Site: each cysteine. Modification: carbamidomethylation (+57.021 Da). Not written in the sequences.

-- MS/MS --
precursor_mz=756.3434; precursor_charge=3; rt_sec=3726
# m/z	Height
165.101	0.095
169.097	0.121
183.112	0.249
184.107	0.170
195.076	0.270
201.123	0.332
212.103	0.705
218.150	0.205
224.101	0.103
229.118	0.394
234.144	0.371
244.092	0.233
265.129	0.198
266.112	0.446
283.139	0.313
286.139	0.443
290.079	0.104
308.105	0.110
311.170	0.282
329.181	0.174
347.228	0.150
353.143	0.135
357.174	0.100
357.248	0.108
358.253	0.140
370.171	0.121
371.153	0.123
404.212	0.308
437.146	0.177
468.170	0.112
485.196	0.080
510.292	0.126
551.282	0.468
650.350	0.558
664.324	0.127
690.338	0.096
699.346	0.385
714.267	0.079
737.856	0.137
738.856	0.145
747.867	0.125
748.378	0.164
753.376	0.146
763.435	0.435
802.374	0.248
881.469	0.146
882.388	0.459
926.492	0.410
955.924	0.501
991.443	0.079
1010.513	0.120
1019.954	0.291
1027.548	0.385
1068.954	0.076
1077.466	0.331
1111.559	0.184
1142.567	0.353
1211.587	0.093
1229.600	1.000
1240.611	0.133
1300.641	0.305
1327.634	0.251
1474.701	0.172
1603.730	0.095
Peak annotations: 234.144 is y2, 347.228 is y3, 510.292 is y4, 753.376 is y6, 881.469 is y7, 1010.513 is y8, 1111.559 is y9, 1240.611 is y10, 1327.634 is y11, 664.324 is y11(2+), 1474.701 is y12, 737.856 is y12(2+), 1603.730 is y13, 802.374 is y13(2+), 882.388 is y14(2+), 955.924 is y15(2+), 991.443 is y16(2+), 1019.954 is y17(2+), 1077.466 is y18(2+), 229.118 is b2, 286.139 is b3, 357.174 is b4, 1068.954 is y18-NH3(2+), 201.123 is a2, 329.181 is a4, 244.092 is int DGA, 437.146 is int FCE
Rank 1: LDGAFCEFSETEKNEYLSK
Confidence: 0.99
Formula: C99H147N23O36S; Calculated mass: 2266.0100 Da; Mass error: -0.7 ppm; Intensity explained: 39%; Protein match: Nucleoside phosphorylase domain-containing protein (100123316, A0A7M7IZJ1); Residues: 276-294; Order not fixed by the main ion series: N14-E15, S18-K19
Apparently also in the isolation window: NPASDTYIVFGEAK (2+, m/z 756.37): 212.103 is b2, 218.150 is y2, 283.139 is b3, 370.171 is b4, 404.212 is y4, 485.196 is b5, 551.282 is y5, 650.350 is y6, 763.435 is y7, 926.492 is y8, 1027.548 is y9, 1142.567 is y10, 1229.600 is y11, 1300.641 is y12

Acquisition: The analysed material came from Nasonia vitripennis. Enzyme: trypsin. MS/MS acquired on Q Exactive HF.